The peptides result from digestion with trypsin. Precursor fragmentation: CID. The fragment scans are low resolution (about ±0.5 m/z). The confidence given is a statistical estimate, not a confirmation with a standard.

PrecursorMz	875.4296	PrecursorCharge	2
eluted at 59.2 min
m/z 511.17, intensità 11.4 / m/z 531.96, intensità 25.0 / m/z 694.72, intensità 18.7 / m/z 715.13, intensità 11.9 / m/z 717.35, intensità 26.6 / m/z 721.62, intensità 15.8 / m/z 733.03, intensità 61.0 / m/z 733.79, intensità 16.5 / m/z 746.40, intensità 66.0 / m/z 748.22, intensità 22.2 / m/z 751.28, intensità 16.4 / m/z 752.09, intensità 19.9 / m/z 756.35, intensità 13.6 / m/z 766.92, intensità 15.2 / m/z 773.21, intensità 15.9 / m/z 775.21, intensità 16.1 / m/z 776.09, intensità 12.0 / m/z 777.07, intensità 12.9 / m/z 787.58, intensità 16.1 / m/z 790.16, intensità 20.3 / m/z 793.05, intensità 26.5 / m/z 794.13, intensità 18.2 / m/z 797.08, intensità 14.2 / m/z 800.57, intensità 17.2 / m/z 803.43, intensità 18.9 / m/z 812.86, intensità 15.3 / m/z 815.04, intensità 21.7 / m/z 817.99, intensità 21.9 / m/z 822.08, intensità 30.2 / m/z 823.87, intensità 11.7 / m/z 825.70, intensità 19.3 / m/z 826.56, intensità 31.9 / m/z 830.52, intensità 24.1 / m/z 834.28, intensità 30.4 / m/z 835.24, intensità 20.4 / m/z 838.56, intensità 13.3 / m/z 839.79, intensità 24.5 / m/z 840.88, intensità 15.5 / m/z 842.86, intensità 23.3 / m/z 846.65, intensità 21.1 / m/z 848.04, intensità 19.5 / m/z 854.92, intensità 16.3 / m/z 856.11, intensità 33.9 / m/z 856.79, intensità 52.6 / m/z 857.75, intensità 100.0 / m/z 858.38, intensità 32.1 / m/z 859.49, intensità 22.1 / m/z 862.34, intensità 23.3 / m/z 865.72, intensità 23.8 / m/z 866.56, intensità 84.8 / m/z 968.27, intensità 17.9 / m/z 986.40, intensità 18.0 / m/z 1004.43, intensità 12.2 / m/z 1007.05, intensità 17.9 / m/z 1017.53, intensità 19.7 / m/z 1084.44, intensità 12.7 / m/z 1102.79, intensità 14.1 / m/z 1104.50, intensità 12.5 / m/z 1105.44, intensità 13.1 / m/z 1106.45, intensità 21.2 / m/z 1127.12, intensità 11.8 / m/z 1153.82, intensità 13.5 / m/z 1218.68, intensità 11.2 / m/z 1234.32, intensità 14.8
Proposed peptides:
- SLDTDNSGTITLDELR, probability 0.99
PTMs: none
Monoisotopic mass: 1748.8428 Da
Bonds covered: 6 of 15
Stretches of unproven order: S1-L2, D3-N6, T9-I10, L12-R16
Interpreted peaks: 531.96 b5 or y4; 715.13 b7-H2O; 733.03 b7; 746.40 y6; 775.21 y14(2+); 790.16 b8; 866.56 precursor-H2O(2+); 1017.53 y9; 1104.50 y10; 1105.44 b11